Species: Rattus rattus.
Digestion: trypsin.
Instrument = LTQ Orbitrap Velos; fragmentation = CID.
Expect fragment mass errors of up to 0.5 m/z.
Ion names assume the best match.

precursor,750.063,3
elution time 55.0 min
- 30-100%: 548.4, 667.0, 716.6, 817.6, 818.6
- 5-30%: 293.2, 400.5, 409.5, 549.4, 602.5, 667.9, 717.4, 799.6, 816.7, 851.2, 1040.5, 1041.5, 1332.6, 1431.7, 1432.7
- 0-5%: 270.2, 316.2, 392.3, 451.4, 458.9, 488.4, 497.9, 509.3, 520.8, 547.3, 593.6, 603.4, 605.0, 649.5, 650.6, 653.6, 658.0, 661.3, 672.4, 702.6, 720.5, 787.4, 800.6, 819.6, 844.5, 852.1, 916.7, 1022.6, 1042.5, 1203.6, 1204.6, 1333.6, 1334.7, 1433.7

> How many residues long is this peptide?
15 residues in total.

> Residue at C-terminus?
Lysine (K).

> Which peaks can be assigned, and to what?
451.4 y1 +K[iTRAQ8plex], 548.4 y2 +P, 649.5 y3 +T, 720.5 y4 +A, 817.6 y5 +P, 409.5 y5^2+, 458.9 y6^2+ +V, 509.3 b2 +[iTRAQ8plex]-GM[Oxidation], 787.4 b4 +YD, 1040.5 b7 +GPV, 520.8 b7^2+, 1203.6 b8 +Y, 602.5 b8^2+, 1332.6 b9 +E, 667.0 b9^2+, 1431.7 b10 +V, 716.6 b10^2+, 851.2 b13^2+ +PAT, 702.6 y4-H2O, 658.0 b9-H2O^2+, 549.4 y2 iso1, 650.6 y3 iso1, 818.6 y5 iso1, 1041.5 b7 iso1, 1204.6 b8 iso1, 1333.6 b9 iso1, 1432.7 b10 iso1

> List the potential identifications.
[iTRAQ8plex]-GM[Oxidation]YDGPVYEVPATPK[iTRAQ8plex]
Confidence: near certain
Alternatives: none found

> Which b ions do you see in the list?
b2, b4, b7, b8, b9, b10 and b13.

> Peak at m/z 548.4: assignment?
The peak at m/z 548.4 belongs to y2, i.e. the last 2 residues (PK), charge 1+.

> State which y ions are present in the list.
y1, y2, y3, y4, y5 and y6.

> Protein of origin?
Dihydropyrimidinase-related protein 1 (Crmp1, Q62950, Rattus norvegicus), residues 497 to 511.